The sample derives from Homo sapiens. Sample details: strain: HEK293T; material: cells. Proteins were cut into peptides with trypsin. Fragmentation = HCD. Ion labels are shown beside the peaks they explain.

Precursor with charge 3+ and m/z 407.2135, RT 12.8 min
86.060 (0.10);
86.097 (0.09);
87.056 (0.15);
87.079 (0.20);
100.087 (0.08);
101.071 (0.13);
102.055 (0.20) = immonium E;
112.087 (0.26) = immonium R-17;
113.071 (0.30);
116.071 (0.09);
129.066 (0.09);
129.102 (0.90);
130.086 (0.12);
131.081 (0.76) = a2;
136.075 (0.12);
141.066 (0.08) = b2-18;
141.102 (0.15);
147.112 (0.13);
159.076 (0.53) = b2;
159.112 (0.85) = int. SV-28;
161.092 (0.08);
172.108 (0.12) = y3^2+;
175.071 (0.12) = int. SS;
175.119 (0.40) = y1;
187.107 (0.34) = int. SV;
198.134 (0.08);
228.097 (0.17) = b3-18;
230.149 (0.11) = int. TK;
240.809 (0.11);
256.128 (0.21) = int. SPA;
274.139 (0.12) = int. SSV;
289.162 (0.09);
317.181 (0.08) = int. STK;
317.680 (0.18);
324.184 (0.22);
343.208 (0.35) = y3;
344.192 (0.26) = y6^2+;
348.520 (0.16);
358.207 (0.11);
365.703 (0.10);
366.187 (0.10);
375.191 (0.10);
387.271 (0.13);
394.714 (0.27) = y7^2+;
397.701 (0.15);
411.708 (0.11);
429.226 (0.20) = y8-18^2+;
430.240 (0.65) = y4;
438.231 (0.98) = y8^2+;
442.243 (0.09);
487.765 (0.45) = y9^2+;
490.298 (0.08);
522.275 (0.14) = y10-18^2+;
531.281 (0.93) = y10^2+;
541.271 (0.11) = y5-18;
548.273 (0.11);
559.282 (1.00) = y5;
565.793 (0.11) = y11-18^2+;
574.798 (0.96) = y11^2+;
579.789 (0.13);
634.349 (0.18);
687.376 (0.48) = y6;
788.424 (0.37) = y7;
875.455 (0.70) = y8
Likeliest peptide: ASSVSTKESPAR
Est. probability: 0.99
Could also be: none found
Theoretical neutral mass: 1218.6204 Da
Error: -1.4 ppm
Matched intensity: 71%
Bonds covered: 10 of 11
Observed mass: 1218.619 Da
Residues the ladder does not order: P10-A11